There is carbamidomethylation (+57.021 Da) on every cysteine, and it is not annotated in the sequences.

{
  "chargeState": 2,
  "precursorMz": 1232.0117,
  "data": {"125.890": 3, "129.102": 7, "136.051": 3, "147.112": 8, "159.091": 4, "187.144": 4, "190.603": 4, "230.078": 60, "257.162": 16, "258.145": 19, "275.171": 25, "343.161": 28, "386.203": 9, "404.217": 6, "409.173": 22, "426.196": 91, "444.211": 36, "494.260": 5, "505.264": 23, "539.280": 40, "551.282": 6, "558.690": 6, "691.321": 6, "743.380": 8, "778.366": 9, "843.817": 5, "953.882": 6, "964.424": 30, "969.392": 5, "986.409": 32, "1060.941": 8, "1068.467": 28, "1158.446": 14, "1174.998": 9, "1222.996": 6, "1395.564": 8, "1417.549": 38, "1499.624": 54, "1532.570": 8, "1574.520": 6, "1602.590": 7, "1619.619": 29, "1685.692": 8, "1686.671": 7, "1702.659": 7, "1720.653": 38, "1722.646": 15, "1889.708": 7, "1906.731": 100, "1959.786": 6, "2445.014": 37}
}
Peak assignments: y1 (147.112), y2 (275.171), y3 (404.217), y4 (505.264), y6 (691.321), y7 (778.366), y9 (964.424), y11 (1158.446), y13 (1417.549), y14 (1532.570), y15 (1619.619), y16 (1720.653), y17 (1906.731), y17^2+ (953.882), y19^2+ (1060.941), b2 (230.078), b3 (343.161), b4 (444.211), b6 (743.380), b13 (1499.624), b15 (1685.692), y1-18 (129.102), y2-18 (257.162), y2-17 (258.145), y3-18 (386.203), y15-17 (1602.590), y16-18 (1702.659), y17-17 (1889.708), b4-18 (426.196), b5-18 (539.280), precursor-18^2+ (1222.996), immonium W (159.091)
Candidate: DNLTLWTSDMQGDGESGETEQK and a sodium ion in place of a proton (+21.982 Da), position not fixed by the fragments (prob. 90%)
Measured neutral mass: 2462.009 Da

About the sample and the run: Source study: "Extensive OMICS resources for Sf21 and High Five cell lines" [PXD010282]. Species listed for the study: Spodoptera frugiperda and Trichoplusia ni. Sample conditions: strain: High Five; material: cells; extract: tryptic peptides, high pH reversed-phase prefractionated; method: MaxQuant Andromeda peak list, HCD FTMS. Digestion was done with trypsin. Fragments with a clear isotope pattern were recalculated as singly charged ions.